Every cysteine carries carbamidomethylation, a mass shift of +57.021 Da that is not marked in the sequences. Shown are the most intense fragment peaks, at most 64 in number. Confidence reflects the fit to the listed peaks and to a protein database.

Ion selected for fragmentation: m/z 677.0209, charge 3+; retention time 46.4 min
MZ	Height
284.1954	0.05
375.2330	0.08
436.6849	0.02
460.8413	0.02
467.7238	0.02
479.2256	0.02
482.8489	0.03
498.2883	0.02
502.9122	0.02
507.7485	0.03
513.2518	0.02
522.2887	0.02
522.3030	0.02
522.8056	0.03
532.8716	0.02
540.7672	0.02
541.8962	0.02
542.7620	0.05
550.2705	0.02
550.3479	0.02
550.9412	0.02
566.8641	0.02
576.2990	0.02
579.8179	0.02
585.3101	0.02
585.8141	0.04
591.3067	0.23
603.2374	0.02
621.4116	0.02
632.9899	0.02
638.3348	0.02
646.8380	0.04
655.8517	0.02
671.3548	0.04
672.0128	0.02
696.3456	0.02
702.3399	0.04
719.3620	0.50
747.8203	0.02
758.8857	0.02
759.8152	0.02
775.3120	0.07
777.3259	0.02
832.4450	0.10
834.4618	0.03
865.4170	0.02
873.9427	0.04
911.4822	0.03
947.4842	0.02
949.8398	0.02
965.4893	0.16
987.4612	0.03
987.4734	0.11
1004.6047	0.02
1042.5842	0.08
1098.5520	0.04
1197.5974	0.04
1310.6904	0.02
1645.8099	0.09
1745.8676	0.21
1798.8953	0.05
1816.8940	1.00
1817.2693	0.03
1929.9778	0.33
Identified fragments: [(1816.8940, "y16"), (719.3620, "y6"), (1929.9778, "y17"), (591.3067, "y5"), (1745.8676, "y15"), (965.4893, "y17^2+"), (987.4734, "b9"), (832.4450, "y7"), (1042.5842, "y9"), (375.2330, "y3"), (542.7620, "b10^2+"), (284.1954, "b3"), (1798.8953, "y16-18"), (1197.5974, "b11"), (646.8380, "b12-18^2+"), (671.3548, "precursor-17^3+"), (702.3399, "y6-17"), (1310.6904, "b12"), (655.8517, "b12^2+")]
Peptide matches:
#1 VLATEDRSDPLIQTDTVR | 0.99
Modified residues: none
Elemental formula: C85H145N25O32
Backbone bonds with an ion: 9 of 17
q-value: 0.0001
Source protein: small monomeric GTPase (RAB9A, Q08DW1)
Taxon: Bos taurus
Residues whose order the peaks leave open: T4-D9, T14-D15, T16-R18

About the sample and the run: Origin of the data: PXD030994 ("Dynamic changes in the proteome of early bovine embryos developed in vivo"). The sample comes from Bos taurus. The enzyme used for digestion was trypsin. The instrument used was timsTOF Pro.